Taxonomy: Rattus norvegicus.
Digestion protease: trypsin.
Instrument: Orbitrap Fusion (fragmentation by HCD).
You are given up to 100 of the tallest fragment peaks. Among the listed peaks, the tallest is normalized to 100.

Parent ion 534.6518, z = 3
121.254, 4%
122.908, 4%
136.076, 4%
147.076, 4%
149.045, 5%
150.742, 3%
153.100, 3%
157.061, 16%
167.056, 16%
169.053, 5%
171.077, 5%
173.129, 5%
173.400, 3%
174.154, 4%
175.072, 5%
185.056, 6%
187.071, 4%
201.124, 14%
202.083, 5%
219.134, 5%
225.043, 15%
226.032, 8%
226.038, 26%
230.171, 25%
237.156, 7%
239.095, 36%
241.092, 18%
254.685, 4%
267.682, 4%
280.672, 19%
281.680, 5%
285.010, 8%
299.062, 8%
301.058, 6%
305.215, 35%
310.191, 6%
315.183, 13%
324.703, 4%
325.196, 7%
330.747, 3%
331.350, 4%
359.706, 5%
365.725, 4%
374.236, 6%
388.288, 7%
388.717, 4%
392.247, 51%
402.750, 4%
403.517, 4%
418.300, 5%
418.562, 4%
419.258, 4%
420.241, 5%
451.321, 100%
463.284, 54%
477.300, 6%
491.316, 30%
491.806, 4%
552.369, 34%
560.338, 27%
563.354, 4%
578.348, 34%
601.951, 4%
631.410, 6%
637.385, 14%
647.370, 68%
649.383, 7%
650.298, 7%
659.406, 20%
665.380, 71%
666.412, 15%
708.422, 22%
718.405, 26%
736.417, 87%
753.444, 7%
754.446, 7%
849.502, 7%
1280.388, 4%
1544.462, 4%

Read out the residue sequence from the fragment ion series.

Precursor (3+) at m/z 534.6518: neutral mass 1600.934 Da.

Series: y; read from: C-terminus; start: water plus a proton (19.018):
y1 451.321: +432.303 = K(+304.21)
y2 552.369: +101.048 = T
y3 666.412: +114.043 = N
y4 753.444: +87.032 = S
Whole peptide (MH+) minus the last y ion: 848.50 = a gap, left open

b series, N-terminal end first, starting from the mass of a proton (1.007):
b1 392.247: +391.240 = S with the terminal +304.21
b2 491.316: +99.069 = V
b3 578.348: +87.032 = S
b4 665.380: +87.032 = S
b5 736.417: +71.037 = A
b6 849.502: +113.085 = L/I

The spectrum matches (+304.21)-SVSSALSNTK(+304.21), whose calculated mass is 1600.928 Da. Telling L from I takes more than these masses.

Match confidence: high, 99%
Ion assignments: [(147.076, "internal SS-CO"), (157.061, "internal SS-H2O"), (173.129, "internal LS-CO"), (175.072, "internal SS"), (201.124, "internal LS"), (202.083, "internal SN"), (267.682, "y2-H2O++"), (305.215, "whole tag"), (324.703, "y3-H2O++"), (325.196, "y3-NH3++"), (392.247, "b1"), (451.321, "y1"), (491.316, "b2"), (552.369, "y2"), (560.338, "b3-H2O"), (578.348, "b3"), (637.385, "a4"), (647.370, "b4-H2O"), (649.383, "y3-NH3"), (665.380, "b4"), (666.412, "y3"), (708.422, "a5"), (718.405, "b5-H2O"), (736.417, "b5"), (753.444, "y4"), (849.502, "b6")]